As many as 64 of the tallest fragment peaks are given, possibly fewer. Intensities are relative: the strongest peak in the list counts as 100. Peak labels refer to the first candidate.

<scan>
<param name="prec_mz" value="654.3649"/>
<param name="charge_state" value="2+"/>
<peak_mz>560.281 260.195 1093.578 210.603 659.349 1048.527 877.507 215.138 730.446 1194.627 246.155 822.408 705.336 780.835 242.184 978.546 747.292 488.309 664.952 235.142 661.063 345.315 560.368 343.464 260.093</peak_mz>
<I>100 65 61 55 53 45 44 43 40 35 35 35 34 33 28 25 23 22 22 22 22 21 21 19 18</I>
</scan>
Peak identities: 215.138 -> b2 | 242.184 -> y2-H2O | 260.195 -> y2 | 488.309 -> y4 | 730.446 -> y6 | 877.507 -> y7 | 978.546 -> y8 | 1048.527 -> b9 | 1093.578 -> y9 | 1194.627 -> y10
Likeliest peptide: LTDTFNKVELK
Match confidence: confident
Runners-up: none close
Chemical formula: C59H98N14O19
Share of listed intensity explained: 44%
Backbone bonds with an ion: 7 of 10
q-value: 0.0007
From protein: Phycobiliprotein ApcE (apcE, O68973)
Position in protein: 718-728
Residues the ladder does not order: N6-K7, V8-E9, L10-K11

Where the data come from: The study's record names Synechococcus sp. and Picosynechococcus sp. PCC 7002. Sample details: strain: PCC 7002; material: cells; medium: A+ medium, 37 °C, continuous light; treatment: biotin-phenol 2.5 mM 30 min then H2O2 10 mM 1 min (APEX2 labelling); extract: streptavidin enrichment of biotinylated proteins, on-bead trypsin digest. The peptides result from digestion with trypsin. Instrument of acquisition: Q Exactive HF-X. Where isotope peaks gave a fragment's charge, it was converted to its singly charged m/z.